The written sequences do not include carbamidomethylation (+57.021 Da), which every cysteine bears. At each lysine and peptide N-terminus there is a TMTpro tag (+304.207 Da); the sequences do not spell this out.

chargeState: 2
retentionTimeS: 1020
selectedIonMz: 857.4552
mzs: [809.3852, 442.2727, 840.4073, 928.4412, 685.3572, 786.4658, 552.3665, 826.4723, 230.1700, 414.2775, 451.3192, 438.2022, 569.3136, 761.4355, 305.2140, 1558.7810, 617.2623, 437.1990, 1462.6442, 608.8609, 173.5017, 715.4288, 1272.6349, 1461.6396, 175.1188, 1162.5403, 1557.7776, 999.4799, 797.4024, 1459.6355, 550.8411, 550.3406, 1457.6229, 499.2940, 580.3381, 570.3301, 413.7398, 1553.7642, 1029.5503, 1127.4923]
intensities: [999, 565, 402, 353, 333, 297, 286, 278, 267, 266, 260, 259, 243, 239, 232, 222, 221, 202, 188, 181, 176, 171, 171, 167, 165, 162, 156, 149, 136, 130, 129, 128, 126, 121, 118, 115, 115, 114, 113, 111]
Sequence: HGADQDAYTK
Chance of being right: 99%
Elemental formula: C62[13C]14H118N16[15N]4O24; Calculated mass: 1712.8979 Da; Precursor error: -1.2 ppm; Bonds covered: 8 of 9; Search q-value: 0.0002; Order not fixed by the main ion series: Q5-D6
What each peak is:
m/z 305.2140: tag ion
m/z 414.2775: a1
m/z 442.2727: b1
m/z 451.3192: y1
m/z 499.2940: b2
m/z 552.3665: y2
m/z 570.3301: b3
m/z 685.3572: b4
m/z 715.4288: y3
m/z 786.4658: y4
m/z 928.4412: b6
m/z 999.4799: b7
m/z 1029.5503: y6
m/z 1162.5403: b8
m/z 1272.6349: y9

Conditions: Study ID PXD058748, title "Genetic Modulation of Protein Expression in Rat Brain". The origin of the sample is Rattus norvegicus. Digestion was done with trypsin. Instrument: Orbitrap Fusion, HCD.